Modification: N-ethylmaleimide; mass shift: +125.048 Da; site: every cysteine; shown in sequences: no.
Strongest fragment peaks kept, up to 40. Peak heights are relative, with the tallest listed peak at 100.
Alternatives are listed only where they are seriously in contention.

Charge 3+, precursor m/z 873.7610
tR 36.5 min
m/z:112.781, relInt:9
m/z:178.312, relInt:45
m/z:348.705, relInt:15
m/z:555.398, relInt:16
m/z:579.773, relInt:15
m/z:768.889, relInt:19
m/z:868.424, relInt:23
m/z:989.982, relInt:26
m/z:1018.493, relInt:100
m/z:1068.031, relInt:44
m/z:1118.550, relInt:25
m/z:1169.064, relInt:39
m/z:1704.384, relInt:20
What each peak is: 768.889: y17++ | 868.424: y19++ | 989.982: y21++ | 1018.493: y22++ | 1068.031: y23++ | 1118.550: y24++ | 1169.064: y25++
Proposed peptide: PGQTTVGGWAQPGGSARPGGSAQPANGR [very likely]
Modified residues: none
Share of listed intensity explained: 70%
Bonds covered: 7 of 27
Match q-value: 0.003
Observed mass: 2618.261 Da
Residues whose order the peaks leave open: P1-Q3, G8-W9, A10-Q11, P12-R28

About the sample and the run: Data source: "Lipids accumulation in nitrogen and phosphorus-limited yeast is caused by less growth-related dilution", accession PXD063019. The study covers Yarrowia lipolytica and Rhodotorula toruloides. The sample: strain: IFO0880; material: cells; method: label-free data-dependent acquisition, Orbitrap Fusion Lumos. The protease here was trypsin. Peptide fragmentation: HCD.